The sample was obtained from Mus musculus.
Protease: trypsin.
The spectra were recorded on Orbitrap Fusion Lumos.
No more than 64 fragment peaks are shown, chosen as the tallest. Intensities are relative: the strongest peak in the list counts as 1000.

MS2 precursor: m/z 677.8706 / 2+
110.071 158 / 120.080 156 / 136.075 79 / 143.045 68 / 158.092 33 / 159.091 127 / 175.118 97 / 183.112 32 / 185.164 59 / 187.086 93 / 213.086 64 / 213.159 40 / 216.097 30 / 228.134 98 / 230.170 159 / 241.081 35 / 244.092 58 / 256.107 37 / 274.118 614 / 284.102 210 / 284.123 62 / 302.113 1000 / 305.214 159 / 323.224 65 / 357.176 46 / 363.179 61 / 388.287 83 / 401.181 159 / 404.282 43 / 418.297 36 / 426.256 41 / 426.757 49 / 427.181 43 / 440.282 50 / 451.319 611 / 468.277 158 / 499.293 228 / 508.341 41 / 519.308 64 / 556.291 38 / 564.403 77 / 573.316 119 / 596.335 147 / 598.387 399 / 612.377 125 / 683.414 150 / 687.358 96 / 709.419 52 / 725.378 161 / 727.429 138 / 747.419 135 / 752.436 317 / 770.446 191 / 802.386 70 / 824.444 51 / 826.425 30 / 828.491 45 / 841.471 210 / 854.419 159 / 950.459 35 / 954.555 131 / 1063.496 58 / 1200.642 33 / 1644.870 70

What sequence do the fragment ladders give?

The neutral mass of the precursor (m/z 677.8706, 2+) is 1353.727 Da.

y series, read from the C-terminus, beginning at water plus a proton (19.018):
y1 451.319: +432.301 = K(+304.21)
y2 598.387: +147.068 = F
y3 727.429: +129.042 = E
y4 841.471: +114.042 = N
y5 954.555: +113.084 = L/I
What remains between the final y ion and the whole peptide (MH+)? 400.18 = residues not identified by this step

We read the b series from the N-terminus, starting from a proton (1.007):
b2 302.113: +301.106 = possibly D + W
b3 401.181: +99.068 = V

Combined: <gap 301.106>VLNEFK[+304.2071]. These steps give only the mass of each gap. Mass does not tell L from I, so L stands for either.

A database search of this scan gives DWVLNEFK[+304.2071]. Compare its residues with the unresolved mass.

DW weighs 301.106, for the gap of 301.106.
Calculated mass 1353.725 Da; observed 1353.727 Da.

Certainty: high
Interpreted peaks: b2 at 302.11, a2 at 274.12, y1 at 451.32, y2 at 598.39, y4 at 841.47, b2-H2O at 284.10, intact tag at 305.21, b3 at 401.18, F immonium at 120.08, y3 at 727.43, y5 at 954.56, W immonium at 159.09, int. LN at 228.13, int. VL-CO at 185.16, int. NE at 244.09, y3-H2O at 709.42, y4-NH3 at 824.44, int. LNE at 357.18, int. VL at 213.16, int. NE-CO at 216.10